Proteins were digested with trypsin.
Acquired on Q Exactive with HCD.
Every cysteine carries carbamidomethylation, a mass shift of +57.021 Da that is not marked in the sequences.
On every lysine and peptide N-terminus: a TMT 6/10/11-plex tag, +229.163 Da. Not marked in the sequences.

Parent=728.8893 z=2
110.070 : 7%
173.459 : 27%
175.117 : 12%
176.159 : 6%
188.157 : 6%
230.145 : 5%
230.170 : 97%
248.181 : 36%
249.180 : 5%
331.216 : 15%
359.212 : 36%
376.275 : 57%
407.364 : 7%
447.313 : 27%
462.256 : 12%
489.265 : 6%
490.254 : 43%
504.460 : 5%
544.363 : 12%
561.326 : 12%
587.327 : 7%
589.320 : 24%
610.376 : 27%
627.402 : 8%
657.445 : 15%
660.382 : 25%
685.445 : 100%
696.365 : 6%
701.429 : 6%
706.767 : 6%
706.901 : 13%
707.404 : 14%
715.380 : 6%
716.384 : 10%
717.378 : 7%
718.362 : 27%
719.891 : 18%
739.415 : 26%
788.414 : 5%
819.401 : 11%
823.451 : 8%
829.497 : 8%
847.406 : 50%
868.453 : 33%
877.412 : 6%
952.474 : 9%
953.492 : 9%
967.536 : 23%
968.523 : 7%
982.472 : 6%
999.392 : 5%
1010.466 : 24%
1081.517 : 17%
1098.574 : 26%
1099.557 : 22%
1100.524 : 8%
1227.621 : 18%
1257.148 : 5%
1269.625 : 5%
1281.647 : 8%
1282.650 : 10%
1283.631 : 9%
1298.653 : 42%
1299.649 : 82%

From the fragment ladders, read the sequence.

Precursor m/z = 728.8893, charge = 2+, neutral mass = 1455.764 Da.

The y-ion series, read from the C-terminus, with a start of 19.018 (water plus a proton):
y1 376.275: +357.257 = K(+229.16)
y2 447.313: +71.038 = A
y3 610.376: +163.063 = Y
y4 739.415: +129.039 = E
y5 868.453: +129.038 = E
y6 967.536: +99.083 = V
y7 1098.574: +131.038 = M
How far from the last y ion to MH+? 358.20 = E with the terminal +229.16

Take a proton (1.007) as the start and read the b series from the N-terminus:
b1 359.212: +358.205 = E with the terminal +229.16
b2 490.254: +131.042 = M
b3 589.320: +99.066 = V
b4 718.362: +129.042 = E
b5 847.406: +129.044 = E
b6 1010.466: +163.060 = Y
b7 1081.517: +71.051 = A
Last b ion to MH+ minus water: 357.24 = K(+229.16)

The peptide assignment is EMVEEYAK, for which the calculated mass is 1455.769 Da.

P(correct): 0.99
Peak assignments: 230.170 is intact tag, 376.275 is y1, 847.406 is b5, 490.254 is b2, 359.212 is b1, 868.453 is y5, 447.313 is y2, 610.376 is y3, 718.362 is b4, 739.415 is y4, 1098.574 is y7, 589.320 is b3, 1010.466 is b6, 967.536 is y6, 719.891 is p-18^2, 1081.517 is b7, 331.216 is a1, 462.256 is a2, 561.326 is a3, 982.472 is a6